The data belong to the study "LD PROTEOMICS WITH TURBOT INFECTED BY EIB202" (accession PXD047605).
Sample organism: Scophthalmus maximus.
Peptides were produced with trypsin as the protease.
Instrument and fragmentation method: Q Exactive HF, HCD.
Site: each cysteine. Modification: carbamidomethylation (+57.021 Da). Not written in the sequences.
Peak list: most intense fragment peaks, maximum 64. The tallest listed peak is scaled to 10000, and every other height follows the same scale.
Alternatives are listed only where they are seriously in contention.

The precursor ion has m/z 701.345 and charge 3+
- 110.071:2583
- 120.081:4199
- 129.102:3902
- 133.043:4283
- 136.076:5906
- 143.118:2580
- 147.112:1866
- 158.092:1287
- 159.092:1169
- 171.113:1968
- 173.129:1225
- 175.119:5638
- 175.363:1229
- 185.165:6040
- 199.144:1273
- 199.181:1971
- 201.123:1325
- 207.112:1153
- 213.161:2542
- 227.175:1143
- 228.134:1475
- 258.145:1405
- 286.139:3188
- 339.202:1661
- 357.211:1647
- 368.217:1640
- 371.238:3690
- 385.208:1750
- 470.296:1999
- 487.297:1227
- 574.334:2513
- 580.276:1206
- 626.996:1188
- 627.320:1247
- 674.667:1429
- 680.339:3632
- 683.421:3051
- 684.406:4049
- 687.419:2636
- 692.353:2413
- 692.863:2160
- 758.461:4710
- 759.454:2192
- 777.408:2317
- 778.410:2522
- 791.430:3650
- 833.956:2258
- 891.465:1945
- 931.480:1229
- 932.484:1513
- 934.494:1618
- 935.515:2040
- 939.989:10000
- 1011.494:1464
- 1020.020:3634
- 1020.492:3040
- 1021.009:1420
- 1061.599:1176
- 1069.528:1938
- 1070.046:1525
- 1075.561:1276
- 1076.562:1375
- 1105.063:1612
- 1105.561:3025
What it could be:
#1 YAESEVGAYCTIALSALQR	strong, 90%
Modifications: only the fixed ones; Calculated mass: 2101.0150 Da; Backbone bonds with an ion: 5 of 18; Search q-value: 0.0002; Order taken from the database: Y1-I12, A16-Q18
Explained peaks:
136.076 imm(Y)
175.119 y1
758.461 y7
133.043 imm(C(cam))
687.419 y6
574.334 y5
158.092 y1-NH3
487.297 y4
207.112 a2